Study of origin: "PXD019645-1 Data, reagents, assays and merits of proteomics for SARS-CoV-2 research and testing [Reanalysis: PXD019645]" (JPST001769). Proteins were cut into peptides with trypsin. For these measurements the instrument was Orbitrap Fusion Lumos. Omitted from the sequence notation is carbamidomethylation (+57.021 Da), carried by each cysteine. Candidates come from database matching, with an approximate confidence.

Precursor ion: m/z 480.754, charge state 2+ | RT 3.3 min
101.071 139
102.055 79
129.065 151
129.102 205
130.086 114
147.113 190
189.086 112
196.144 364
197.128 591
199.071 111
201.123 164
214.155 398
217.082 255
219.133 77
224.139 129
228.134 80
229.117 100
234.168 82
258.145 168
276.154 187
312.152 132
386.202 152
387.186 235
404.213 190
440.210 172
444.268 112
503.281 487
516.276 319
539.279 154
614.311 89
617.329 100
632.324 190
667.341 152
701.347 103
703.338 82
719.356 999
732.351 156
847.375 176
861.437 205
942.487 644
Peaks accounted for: {"147.113": "y1", "276.154": "y2", "404.213": "y3", "503.281": "y4", "632.324": "y5", "719.356": "y6", "129.102": "y1-H2O", "130.086": "y1-NH3", "258.145": "y2-H2O", "386.202": "y3-H2O", "387.186": "y3-NH3", "614.311": "y5-H2O", "701.347": "y6-H2O", "224.139": "b2-H2O", "312.152": "b3-NH3", "440.210": "b4-H2O", "539.279": "b5-H2O", "667.341": "b6-H2O", "101.071": "a1", "214.155": "a2", "189.086": "internal SE-CO", "199.071": "internal SE-H2O", "201.123": "internal IS", "217.082": "internal SE", "228.134": "internal VQ", "229.117": "internal EV", "102.055": "immonium E"}
Suggested sequence: QISEVQEK
How sure: 0.99
Modifications: none
Formula: C40H69N11O16
Theoretical neutral mass: 959.4924 Da
Bonds covered: 6 of 7
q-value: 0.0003
Order not shown by the fragments: Q1-I2